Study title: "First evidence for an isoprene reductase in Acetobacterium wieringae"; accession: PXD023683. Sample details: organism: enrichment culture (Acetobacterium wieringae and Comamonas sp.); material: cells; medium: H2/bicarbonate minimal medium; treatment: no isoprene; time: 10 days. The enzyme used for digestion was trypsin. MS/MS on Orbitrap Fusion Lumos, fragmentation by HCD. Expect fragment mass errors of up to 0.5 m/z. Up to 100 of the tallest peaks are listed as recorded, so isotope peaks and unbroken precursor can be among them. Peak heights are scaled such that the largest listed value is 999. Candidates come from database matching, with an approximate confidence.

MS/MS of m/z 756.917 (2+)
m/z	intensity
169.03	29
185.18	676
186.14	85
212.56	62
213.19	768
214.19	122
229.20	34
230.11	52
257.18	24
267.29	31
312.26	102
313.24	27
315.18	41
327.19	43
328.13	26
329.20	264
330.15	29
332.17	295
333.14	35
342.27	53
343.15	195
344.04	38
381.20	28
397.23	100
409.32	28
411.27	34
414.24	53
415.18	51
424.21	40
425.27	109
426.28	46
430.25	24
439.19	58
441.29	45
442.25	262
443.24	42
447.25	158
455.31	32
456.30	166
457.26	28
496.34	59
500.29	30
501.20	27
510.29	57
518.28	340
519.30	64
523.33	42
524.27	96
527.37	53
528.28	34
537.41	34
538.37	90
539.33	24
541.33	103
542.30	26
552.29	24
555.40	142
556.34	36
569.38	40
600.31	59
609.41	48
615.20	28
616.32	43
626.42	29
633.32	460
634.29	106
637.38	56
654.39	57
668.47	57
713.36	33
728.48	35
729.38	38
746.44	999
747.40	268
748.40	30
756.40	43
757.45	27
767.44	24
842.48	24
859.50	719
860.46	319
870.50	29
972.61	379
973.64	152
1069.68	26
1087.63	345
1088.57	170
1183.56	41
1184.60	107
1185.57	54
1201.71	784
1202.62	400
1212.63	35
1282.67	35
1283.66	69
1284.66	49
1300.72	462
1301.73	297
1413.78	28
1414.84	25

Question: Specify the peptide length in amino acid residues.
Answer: It has 14 residues.

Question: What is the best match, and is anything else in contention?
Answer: VLVNDLILDADGQK
Confidence in the match: 0.99

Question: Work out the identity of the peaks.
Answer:
332.17 y3
447.25 y4
518.28 y5
633.32 y6
746.44 y7
859.50 y8
972.61 y9
1087.63 y10
1201.71 y11
1300.72 y12
1413.78 y13
213.19 b2
312.26 b3
426.28 b4
541.33 b5
654.39 b6
767.44 b7
257.18 y2-H2O
315.18 y3-NH3
500.29 y5-H2O
616.32 y6-NH3
728.48 y7-H2O
729.38 y7-NH3
842.48 y8-NH3
1069.68 y10-H2O
1183.56 y11-H2O
1184.60 y11-NH3
1282.67 y12-H2O
1283.66 y12-NH3
409.32 b4-NH3
523.33 b5-H2O
524.27 b5-NH3
637.38 b6-NH3
185.18 a2
626.42 a6
519.30 y5 isotope
542.30 b5 isotope
634.29 y6 isotope
747.40 y7 isotope
860.46 y8 isotope
973.64 y9 isotope
1088.57 y10 isotope
1185.57 y11-NH3 isotope
1202.62 y11 isotope
1284.66 y12-NH3 isotope
1301.73 y12 isotope
1414.84 y13 isotope

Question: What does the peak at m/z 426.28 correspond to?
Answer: m/z 426.28 is identified as b4, representing the first 4 residues (VLVN), charge 1+.

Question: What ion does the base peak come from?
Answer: m/z 746.44: y7, the last 7 residues (LDADGQK), charge 1+.

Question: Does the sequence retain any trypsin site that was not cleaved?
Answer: No, none.